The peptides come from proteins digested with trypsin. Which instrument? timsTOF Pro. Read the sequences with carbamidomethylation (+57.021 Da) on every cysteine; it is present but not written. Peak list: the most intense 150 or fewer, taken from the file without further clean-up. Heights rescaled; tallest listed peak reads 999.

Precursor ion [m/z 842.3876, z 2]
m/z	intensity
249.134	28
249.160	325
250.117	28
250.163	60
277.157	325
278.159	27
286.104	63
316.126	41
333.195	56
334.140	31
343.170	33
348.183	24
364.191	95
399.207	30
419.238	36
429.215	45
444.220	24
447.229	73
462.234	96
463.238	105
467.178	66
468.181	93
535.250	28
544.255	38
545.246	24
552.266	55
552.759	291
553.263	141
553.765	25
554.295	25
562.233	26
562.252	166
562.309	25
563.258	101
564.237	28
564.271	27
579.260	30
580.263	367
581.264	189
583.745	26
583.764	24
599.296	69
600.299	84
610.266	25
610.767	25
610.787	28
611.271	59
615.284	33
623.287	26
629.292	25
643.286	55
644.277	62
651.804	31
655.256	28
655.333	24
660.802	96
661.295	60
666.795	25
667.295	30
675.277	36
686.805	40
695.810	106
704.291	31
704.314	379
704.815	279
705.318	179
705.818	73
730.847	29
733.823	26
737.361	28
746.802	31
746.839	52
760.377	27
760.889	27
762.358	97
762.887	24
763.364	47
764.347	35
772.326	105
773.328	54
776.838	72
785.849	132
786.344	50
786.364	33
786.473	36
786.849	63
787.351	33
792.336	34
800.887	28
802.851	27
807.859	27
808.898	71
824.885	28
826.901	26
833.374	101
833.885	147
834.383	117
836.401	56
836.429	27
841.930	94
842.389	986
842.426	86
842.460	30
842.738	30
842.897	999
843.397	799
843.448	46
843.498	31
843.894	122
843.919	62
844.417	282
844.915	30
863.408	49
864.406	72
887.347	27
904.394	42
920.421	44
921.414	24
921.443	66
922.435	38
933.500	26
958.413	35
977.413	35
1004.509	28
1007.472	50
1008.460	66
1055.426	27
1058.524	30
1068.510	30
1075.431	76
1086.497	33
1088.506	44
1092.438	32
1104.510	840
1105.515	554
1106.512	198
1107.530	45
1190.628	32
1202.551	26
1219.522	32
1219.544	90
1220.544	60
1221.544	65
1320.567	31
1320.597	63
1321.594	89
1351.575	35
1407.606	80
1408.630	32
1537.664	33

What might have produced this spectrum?
LYSTDPSGTYHEWK (near certain)

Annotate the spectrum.
333.195 -> y2; 462.234 -> y3; 599.296 -> y4; 762.358 -> y5; 863.408 -> y6; 920.421 -> y7; 1007.472 -> y8; 1104.510 -> y9; 552.759 -> y9^2; 1219.544 -> y10; 610.266 -> y10^2; 1320.597 -> y11; 660.802 -> y11^2; 1407.606 -> y12; 704.314 -> y12^2; 785.849 -> y13^2; 277.157 -> b2; 364.191 -> b3; 580.263 -> b5; 764.347 -> b7; 922.435 -> b9; 1351.575 -> b12; 1537.664 -> b13; 444.220 -> y3-18; 1086.497 -> y9-18; 544.255 -> y9-17^2; 651.804 -> y11-18^2; 695.810 -> y12-17^2; 776.838 -> y13-18^2; 447.229 -> b4-18; 562.252 -> b5-18; 904.394 -> b9-18; 667.295 -> b12-18^2; 249.160 -> a2; 552.266 -> a5; 833.374 -> precursor-18^2; 833.885 -> precursor-17^2; 842.389 -> precursor^2; 467.178 -> internal YSTD; 643.286 -> internal PSGTYH; 250.163 -> a2 iso1; 278.159 -> b2 iso1; 553.263 -> y9^2 iso1; 553.765 -> y9^2 iso2; 563.258 -> b5-18 iso1; 581.264 -> b5 iso1; 610.767 -> y10^2 iso1; 704.815 -> y12^2 iso1; 705.318 -> y12^2 iso2; 705.818 -> y12^2 iso3; 763.364 -> y5 iso1; 786.344 -> y13^2 iso1; 786.849 -> y13^2 iso2; 787.351 -> y13^2 iso3; 834.383 -> precursor-17^2 iso1; 1105.515 -> y9 iso1; 1106.512 -> y9 iso2; 1220.544 -> y10 iso1; 1221.544 -> y10 iso2; 1321.594 -> y11 iso1